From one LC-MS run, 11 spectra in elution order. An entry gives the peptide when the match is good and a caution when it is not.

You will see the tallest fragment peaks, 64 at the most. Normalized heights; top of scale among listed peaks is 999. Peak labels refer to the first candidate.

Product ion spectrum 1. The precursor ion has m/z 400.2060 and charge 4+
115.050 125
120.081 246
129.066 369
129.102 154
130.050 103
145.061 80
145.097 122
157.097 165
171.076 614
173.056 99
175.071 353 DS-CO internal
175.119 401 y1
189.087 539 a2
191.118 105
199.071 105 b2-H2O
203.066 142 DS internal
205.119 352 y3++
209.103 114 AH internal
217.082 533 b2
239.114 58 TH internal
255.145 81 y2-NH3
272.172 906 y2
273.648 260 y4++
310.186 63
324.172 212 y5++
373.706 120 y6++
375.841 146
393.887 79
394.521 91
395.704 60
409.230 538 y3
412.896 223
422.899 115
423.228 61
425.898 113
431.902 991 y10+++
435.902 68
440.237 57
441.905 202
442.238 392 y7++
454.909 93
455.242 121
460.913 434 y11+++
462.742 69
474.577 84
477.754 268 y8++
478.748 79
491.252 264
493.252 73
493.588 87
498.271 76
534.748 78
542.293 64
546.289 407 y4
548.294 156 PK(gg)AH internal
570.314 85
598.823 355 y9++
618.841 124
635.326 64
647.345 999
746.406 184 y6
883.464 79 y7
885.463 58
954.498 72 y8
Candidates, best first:
1. TDSPK(gg)AHVTHHPR picked at isotope +1 [99%]
PTMs: a diglycine remnant of ubiquitin on K5
Formula: C67H105N25O21
Calculated monoisotopic mass: 1595.7917 Da
Precursor neutral mass: 1596.795 Da (M+1 peak)

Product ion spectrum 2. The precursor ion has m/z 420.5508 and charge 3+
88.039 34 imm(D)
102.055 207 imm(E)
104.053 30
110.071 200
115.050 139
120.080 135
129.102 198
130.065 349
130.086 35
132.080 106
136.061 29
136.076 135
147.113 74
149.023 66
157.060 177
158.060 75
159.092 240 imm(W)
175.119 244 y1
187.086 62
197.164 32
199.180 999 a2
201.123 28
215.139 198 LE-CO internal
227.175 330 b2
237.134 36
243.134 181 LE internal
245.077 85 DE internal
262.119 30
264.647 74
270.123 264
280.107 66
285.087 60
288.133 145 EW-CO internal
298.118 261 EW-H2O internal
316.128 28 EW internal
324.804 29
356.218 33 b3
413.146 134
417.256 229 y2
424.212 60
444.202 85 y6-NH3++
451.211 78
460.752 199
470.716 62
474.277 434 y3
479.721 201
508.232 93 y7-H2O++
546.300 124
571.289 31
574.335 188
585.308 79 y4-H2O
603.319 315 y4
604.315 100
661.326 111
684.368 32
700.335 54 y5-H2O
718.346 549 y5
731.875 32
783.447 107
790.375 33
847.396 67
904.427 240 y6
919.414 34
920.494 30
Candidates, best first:
1. LLEWDEGK(gg)R [99%]
PTMs: a diglycine remnant of ubiquitin on K8
Formula: C55H86N16O18
Calculated monoisotopic mass: 1258.6306 Da
Protein match: Fibronectin type III domain-containing protein 3B (Fndc3b, Q6NWW9)
Protein positions: 416-424
Precursor neutral mass: 1258.631 Da

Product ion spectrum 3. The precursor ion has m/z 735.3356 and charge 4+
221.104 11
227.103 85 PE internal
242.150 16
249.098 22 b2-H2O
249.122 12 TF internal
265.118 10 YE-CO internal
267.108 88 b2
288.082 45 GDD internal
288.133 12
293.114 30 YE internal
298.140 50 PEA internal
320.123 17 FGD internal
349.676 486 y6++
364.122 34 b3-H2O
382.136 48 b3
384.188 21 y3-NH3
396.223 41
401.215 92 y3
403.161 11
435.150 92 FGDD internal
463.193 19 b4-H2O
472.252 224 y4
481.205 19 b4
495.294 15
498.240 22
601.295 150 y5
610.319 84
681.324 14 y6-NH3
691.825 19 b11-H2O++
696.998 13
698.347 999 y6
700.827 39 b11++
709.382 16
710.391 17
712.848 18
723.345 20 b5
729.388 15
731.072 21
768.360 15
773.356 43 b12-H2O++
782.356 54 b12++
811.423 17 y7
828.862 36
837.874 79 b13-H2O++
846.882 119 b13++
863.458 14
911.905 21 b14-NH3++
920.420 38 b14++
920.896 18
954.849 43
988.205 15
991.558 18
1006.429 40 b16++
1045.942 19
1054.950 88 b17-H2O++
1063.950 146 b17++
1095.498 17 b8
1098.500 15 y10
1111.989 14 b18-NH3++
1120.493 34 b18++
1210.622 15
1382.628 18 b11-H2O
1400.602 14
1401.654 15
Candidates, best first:
1. EHDVK(gg)KEDGTFYEFGDDIPEAPER picked at isotope +1 [90%]
2. EHDVKK(gg)EDGTFYEFGDDIPEAPER picked at isotope +1 [10%]
Localization is not certain.
PTMs: a diglycine remnant of ubiquitin on K5
Formula: C128H185N33O47
Calculated monoisotopic mass: 2936.3101 Da
Protein match: Asparagine--tRNA ligase, cytoplasmic (Nars1, Q8BP47)
Protein positions: 413-436
Precursor neutral mass: 2937.313 Da (M+1 peak)

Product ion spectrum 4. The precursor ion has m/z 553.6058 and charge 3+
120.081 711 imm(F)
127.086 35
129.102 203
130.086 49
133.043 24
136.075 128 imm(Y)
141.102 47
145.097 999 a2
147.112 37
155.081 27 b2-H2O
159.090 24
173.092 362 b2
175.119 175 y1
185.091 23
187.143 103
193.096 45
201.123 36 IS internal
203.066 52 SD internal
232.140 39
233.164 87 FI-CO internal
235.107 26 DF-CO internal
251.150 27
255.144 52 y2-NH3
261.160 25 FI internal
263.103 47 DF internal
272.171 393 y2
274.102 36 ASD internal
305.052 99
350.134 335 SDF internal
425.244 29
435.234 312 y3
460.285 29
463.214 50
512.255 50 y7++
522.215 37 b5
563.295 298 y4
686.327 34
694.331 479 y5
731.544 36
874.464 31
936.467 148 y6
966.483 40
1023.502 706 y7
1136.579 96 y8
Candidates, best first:
1. TASDFISK(gg)MQYPR picked at isotope +1 [99%]
PTMs: a diglycine remnant of ubiquitin on K8
Formula: C72H112N20O23S
Calculated monoisotopic mass: 1656.7930 Da
Protein match: Gelsolin (Gsn, P13020)
Protein positions: 359-371
Precursor neutral mass: 1657.796 Da (M+1 peak)

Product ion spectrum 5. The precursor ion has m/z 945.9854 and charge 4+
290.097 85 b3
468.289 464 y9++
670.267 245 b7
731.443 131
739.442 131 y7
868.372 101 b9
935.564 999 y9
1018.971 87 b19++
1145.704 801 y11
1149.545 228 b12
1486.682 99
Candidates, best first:
1. SDSPDPAPTPALPM(ox)SK(gg)QDAPSDSVLPIPVATAVHLK picked at isotope +1 [55%]
Precursor neutral mass: 3779.912 Da (M+1 peak)

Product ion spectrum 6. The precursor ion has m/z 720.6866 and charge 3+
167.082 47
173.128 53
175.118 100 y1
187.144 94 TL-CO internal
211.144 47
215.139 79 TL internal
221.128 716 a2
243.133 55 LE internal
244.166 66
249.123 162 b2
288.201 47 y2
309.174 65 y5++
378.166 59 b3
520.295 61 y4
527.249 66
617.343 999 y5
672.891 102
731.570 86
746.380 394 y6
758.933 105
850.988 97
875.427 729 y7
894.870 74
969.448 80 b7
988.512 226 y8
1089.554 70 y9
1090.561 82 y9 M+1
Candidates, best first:
1. TFEK(gg)MFATTLEEPTMLR picked at isotope +1 [99%]
PTMs: a diglycine remnant of ubiquitin on K4
Formula: C95H151N23O30S2
Calculated monoisotopic mass: 2158.0439 Da
Protein match: Nck-associated protein 1-like (Nckap1l, Q8K1X4)
Protein positions: 547-563
Precursor neutral mass: 2159.038 Da (M+1 peak)

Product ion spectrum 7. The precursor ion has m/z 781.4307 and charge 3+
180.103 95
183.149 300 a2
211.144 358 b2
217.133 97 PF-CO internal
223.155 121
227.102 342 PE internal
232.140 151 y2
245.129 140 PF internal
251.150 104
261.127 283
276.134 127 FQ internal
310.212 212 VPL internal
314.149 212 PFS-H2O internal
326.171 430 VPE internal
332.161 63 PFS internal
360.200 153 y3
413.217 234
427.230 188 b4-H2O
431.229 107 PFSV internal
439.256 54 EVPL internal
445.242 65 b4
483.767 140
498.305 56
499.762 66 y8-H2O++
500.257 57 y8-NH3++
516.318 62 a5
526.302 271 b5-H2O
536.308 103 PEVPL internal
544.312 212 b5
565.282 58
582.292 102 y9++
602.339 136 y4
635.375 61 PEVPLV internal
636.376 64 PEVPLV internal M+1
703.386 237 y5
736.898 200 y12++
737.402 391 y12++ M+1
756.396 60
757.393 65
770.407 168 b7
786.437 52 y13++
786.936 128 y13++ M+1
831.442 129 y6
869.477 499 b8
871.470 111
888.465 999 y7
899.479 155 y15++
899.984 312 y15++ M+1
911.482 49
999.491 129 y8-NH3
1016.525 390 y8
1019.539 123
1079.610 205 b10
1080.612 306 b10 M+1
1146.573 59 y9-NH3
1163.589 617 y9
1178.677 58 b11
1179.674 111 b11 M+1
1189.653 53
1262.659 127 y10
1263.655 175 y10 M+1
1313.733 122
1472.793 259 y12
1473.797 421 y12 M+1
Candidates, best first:
1. IPFSVPEVPLVFQGQTK(gg)QGR picked at isotope +1 [99%]
PTMs: a diglycine remnant of ubiquitin on K17
Formula: C107H169N29O30
Calculated monoisotopic mass: 2340.2590 Da
Protein match: Interferon-induced 35 kDa protein homolog (Ifi35, Q9D8C4)
Protein positions: 41-60
Precursor neutral mass: 2341.270 Da (M+1 peak)

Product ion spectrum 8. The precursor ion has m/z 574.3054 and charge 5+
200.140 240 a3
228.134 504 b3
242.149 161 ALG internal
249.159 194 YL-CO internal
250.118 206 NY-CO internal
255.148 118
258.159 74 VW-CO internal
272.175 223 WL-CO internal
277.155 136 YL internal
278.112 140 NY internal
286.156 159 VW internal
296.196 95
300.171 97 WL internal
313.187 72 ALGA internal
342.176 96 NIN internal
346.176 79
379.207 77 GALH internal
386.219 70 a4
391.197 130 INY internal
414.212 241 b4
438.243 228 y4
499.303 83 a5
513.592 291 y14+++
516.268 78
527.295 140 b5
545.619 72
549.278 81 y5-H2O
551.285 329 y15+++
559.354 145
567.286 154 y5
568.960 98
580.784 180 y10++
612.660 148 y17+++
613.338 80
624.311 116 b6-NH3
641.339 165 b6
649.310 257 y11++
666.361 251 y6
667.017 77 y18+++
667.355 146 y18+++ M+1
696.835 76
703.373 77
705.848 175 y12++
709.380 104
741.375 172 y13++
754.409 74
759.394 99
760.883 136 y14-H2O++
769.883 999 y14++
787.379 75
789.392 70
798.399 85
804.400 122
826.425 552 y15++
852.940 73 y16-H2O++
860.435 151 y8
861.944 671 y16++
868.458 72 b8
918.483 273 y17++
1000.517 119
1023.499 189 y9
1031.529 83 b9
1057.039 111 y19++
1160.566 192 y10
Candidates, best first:
1. GAVWLNINYLALGALHHYGHVEGPHK picked at isotope +1 [99%]
PTMs: none
Formula: C134H196N38O33
Calculated monoisotopic mass: 2865.4827 Da
Protein match: Mannosyl-oligosaccharide glucosidase (Mogs, Q80UM7)
Protein positions: 749-774
Precursor neutral mass: 2866.491 Da (M+1 peak)

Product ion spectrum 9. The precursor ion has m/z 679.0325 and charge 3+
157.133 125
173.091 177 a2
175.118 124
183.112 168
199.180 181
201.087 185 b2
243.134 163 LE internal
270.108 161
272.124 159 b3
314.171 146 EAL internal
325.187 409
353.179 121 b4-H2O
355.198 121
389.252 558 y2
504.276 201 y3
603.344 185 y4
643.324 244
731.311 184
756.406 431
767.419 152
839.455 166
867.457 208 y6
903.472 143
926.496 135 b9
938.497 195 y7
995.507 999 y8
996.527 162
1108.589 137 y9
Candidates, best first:
1. EAAVEALELLGATYVDK(gg)K picked at isotope +1 [98%]
PTMs: a diglycine remnant of ubiquitin on K17
Formula: C90H148N22O31
Calculated monoisotopic mass: 2033.0681 Da
Precursor neutral mass: 2034.076 Da (M+1 peak)

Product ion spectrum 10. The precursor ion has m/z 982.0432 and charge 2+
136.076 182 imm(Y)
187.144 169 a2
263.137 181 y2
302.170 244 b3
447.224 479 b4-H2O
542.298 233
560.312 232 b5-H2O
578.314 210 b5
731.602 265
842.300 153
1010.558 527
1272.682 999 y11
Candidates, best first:
1. TLSYLLPAIVHINHQPF [90%]
PTMs: none
Formula: C94H143N23O23
Calculated monoisotopic mass: 1962.0727 Da
Precursor neutral mass: 1962.072 Da

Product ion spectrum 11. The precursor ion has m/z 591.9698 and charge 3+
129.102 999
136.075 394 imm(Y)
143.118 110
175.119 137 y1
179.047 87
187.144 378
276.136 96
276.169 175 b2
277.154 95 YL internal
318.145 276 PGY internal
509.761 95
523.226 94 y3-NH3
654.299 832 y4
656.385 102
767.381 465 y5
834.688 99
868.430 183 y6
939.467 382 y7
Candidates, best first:
1. FKPGYLEATLNW(diox)FR [40%]
Precursor neutral mass: 1772.888 Da

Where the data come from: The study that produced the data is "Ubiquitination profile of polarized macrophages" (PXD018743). The sample originates from Mus musculus. Recorded for this sample: material: macrophages; treatment: lipopolysaccharide; extract: K-ε-GG ubiquitin remnant peptide enrichment. The protease here was trypsin. The measurements used Q Exactive as the mass spectrometer and HCD for fragmentation.